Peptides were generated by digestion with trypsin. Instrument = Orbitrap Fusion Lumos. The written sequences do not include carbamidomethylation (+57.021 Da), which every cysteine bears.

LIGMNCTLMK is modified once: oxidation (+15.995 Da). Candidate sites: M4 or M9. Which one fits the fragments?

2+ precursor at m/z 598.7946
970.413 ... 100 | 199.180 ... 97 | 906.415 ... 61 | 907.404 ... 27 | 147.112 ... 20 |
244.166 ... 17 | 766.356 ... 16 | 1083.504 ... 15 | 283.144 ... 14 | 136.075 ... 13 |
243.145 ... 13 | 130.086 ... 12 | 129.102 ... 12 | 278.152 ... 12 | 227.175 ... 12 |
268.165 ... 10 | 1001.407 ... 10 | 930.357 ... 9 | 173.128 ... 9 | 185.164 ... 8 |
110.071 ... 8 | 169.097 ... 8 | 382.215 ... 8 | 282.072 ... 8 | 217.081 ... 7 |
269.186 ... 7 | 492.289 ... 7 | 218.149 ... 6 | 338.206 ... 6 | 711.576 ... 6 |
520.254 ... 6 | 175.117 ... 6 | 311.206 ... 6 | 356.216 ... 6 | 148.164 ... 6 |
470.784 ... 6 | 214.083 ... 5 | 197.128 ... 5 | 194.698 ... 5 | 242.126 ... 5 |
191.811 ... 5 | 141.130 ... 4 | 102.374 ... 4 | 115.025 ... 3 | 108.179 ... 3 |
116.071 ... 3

The fragment evidence, y_2 at 278.152, y_4 at 492.289 and y_6 at 766.356, agrees with M4 but not with M9. LIGM(ox)NCTLMK, modified at M4.

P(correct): 0.99
Explained peaks:
y_1-H2O: 129.102
y_1-NH3: 130.086
y_1: 147.112
a_2: 199.180
b_2: 227.175
y_2: 278.152
y_4: 492.289
y_6: 766.356
y_8-CH4SO: 906.415
y_8: 970.413
y_9: 1083.504